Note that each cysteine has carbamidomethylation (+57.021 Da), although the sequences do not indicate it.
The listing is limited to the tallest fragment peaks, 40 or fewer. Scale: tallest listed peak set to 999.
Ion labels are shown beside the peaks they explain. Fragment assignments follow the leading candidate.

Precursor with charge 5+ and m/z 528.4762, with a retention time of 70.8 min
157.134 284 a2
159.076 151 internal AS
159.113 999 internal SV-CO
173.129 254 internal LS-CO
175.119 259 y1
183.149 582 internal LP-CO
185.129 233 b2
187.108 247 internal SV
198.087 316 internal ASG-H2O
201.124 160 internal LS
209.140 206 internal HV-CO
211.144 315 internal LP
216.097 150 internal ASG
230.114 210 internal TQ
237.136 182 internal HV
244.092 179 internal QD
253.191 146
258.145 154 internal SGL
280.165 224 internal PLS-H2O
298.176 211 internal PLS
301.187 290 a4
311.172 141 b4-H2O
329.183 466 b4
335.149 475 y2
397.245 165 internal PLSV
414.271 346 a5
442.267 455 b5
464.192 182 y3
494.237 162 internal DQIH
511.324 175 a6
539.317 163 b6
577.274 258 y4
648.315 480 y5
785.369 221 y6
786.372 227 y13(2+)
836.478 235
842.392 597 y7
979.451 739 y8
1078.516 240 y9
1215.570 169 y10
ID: IASGLPLSVTQDQIHVHGHAIECR
Match confidence: 0.99
Runners-up: nothing close
Molecular formula: C113H184N36O35S | Precursor mass error: +0.0 ppm | Matched intensity: 97% | Backbone bonds with an ion: 15 of 23 | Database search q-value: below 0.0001 | Source protein: Biotin carboxylase (accC, B4EX26) | Residues: 315-338 | Species: Proteus mirabilis | Observed mass: 2637.345 Da | Residues the ladder does not order: I1-A2, S3-G4, L7-Q11, D12-I14

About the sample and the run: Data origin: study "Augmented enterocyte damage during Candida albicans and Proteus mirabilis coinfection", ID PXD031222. Organisms in this study: Candida albicans and Proteus mirabilis HI4320. Sample details: strain: HI4320; medium: KBM cell culture medium; treatment: none (unconditioned medium); time: 5 h. Enzyme: trypsin. Instrument: Q Exactive HF.